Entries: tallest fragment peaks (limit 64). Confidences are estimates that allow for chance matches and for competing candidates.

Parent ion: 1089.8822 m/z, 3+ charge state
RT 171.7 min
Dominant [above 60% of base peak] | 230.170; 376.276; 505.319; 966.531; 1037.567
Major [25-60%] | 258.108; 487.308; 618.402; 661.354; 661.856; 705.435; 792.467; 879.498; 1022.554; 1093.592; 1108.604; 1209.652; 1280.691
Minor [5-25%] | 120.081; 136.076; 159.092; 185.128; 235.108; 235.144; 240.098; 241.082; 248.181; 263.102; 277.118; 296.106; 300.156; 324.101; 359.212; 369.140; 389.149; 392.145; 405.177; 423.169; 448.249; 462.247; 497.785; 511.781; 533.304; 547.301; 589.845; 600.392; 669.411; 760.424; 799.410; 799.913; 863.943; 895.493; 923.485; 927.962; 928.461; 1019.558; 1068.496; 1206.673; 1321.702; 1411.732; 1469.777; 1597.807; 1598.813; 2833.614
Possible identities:
  K(+229.16)ELC(+57.02)YVALDFENEM(+15.99)ATAASSSSLEK(+229.16) (45%)
  EK(+229.16)LC(+57.02)YVALDFENEM(+15.99)ATAASSSSLEK(+229.16) (25%)
Precursor neutral mass: 3266.625 Da
Labelled peaks for the first candidate: 120.081 Imm-F | 136.076 Imm-Y | 185.128 int(AL) | 230.170 tag ion | 235.108 int(DF-CO) | 263.102 int(DF) | 277.118 int(FE) | 296.106 int(C(+57.02)Y-CO) | 300.156 int(ALD) | 324.101 int(C(+57.02)Y) | 376.276 y1 | 392.145 int(DFE) | 423.169 int(C(+57.02)YV) | 462.247 b5 2+ | 487.308 b2 | 505.319 y2 | 511.781 b6 2+ | 547.301 b7 2+ | 600.392 b3 | 618.402 y3 | 661.354 b9 2+ | 661.856 b9 2+ M+1 | 705.435 y4 | 760.424 b4 | 792.467 y5 | 799.410 b11 2+ | 799.913 b11 2+ M+1 | 879.498 y6 | 895.493 a5 | 923.485 b5 | 966.531 y7 | 1019.558 y8-H2O | 1022.554 b6 | 1037.567 y8 | 1093.592 b7 | 1108.604 y9 | 1206.673 b8 | 1209.652 y10 | 1280.691 y11 | 1321.702 b9 | 1597.807 b11 | 1598.813 b11 M+1

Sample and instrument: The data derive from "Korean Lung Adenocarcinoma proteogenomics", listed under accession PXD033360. The sample comes from Homo sapiens. The sample: material: lung tissue; clinical group: never-smoker lung adenocarcinoma without EGFR or ALK alteration; extract: tryptic peptides, high-pH reversed-phase fraction, global proteome; fraction: 10. Cleaved with trypsin. Note that the data were acquired on Q Exactive with HCD fragmentation.